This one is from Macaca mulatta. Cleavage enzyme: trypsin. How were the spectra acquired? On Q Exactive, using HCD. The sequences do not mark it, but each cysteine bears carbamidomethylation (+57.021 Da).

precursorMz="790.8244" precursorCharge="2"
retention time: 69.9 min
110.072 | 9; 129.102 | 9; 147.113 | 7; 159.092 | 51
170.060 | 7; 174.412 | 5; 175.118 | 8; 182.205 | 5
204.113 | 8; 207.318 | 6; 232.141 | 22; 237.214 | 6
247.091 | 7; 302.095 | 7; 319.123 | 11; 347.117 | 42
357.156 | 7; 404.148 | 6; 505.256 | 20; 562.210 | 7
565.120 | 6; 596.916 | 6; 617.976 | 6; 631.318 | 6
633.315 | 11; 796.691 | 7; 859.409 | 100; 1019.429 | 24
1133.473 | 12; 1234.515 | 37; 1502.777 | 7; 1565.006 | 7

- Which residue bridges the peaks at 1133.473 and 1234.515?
  The interval measures 101.042 and matches threonine (T), residue mass 101.048.

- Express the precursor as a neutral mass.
  It comes to 1579.634 Da, via (m/z − 1.00728) × 2.

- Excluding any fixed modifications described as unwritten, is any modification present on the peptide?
  Nope.

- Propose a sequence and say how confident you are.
  1. WCTNCPEGACIGR, probability 99%

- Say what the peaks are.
  m/z 175.118: y_1
m/z 232.141: y_2
m/z 505.256: y_4
m/z 633.315: y_6
m/z 859.409: y_8
m/z 1019.429: y_9
m/z 1133.473: y_10
m/z 1234.515: y_11
m/z 347.117: b_2
m/z 562.210: b_4
m/z 319.123: a_2
m/z 159.092: W immonium